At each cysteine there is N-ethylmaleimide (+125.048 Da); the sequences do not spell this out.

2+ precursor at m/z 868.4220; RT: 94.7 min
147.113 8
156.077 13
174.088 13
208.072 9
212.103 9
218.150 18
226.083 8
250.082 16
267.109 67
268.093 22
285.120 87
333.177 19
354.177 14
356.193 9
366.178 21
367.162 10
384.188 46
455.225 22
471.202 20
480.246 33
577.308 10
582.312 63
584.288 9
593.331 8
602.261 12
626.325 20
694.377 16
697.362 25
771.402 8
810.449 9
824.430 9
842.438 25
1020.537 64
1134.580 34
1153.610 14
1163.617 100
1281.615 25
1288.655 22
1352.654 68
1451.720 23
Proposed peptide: [+42.0106]-NQVAM[+15.9949]NPTQTIFDAK (0.55)
Precursor neutral mass: 1734.829 Da
What each peak is: 147.113 (y_1 +K), 218.150 (y_2 +A), 333.177 (y_3 +D), 480.246 (y_4 +F), 593.331 (y_5 +I), 694.377 (y_6 +T), 1020.537 (y_9 +PTQ), 1134.580 (y_10 +N), 1281.615 (y_11 +M[+15.9949]), 1352.654 (y_12 +A), 1451.720 (y_13 +V), 285.120 (b_2 +[+42.0106]-NQ), 384.188 (b_3 +V), 455.225 (b_4 +A), 602.261 (b_5 +M[+15.9949]), 1288.655 (y_12-CH4SO), 267.109 (b_2-H2O), 268.093 (b_2-NH3), 366.178 (b_3-H2O), 367.162 (b_3-NH3), 356.193 (a_3), 212.103 (internal NP)

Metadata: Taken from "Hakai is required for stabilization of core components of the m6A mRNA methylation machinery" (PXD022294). Sample from Drosophila melanogaster. Sample conditions: strain: S2R+; material: cells; silac mix: Hakai knockdown (heavy) vs lacZ control knockdown (light), forward. The peptides result from digestion with trypsin. The measurements used Q Exactive Plus as the mass spectrometer and HCD for fragmentation.